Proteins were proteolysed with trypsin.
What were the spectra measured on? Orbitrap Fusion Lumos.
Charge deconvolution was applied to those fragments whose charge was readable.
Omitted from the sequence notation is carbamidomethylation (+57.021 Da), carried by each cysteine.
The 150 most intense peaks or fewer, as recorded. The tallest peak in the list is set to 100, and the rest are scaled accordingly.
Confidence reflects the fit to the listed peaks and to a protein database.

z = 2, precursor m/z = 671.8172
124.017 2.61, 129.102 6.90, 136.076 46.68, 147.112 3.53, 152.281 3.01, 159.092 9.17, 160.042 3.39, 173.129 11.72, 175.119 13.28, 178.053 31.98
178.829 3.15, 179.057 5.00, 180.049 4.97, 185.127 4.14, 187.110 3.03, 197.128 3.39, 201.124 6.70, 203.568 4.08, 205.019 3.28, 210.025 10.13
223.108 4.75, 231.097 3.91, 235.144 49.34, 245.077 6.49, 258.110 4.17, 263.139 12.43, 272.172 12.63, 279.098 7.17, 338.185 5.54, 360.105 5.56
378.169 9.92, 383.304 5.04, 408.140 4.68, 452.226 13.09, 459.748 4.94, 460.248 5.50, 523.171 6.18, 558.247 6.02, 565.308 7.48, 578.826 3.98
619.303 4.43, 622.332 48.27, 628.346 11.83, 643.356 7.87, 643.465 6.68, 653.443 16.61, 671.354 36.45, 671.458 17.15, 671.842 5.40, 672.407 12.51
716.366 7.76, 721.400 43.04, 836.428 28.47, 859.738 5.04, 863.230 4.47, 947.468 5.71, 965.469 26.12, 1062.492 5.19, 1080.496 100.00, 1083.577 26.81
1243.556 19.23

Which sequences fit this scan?
VYDEDVGINYR
Match confidence: high, 99%
Also possible: n/a

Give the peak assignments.
136.076 [Y immonium], 175.119 [y1], 235.144 [a2], 245.077 [DE internal], 263.139 [b2], 279.098 [YD internal], 338.185 [y2], 360.105 [DED internal], 378.169 [b3], 408.140 [YDE internal], 452.226 [y3], 523.171 [YDED internal], 565.308 [y4], 622.332 [y5], 721.400 [y6], 836.428 [y7], 947.468 [y8-H2O], 965.469 [y8], 1062.492 [y9-H2O], 1080.496 [y9], 1243.556 [y10]

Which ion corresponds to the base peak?
The signal at m/z 1080.496 corresponds to y9, namely the last 9 residues (DEDVGINYR), charge 1+.

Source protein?
DNA topoisomerase 2-alpha (Top2a, Q01320), residues 62 to 72.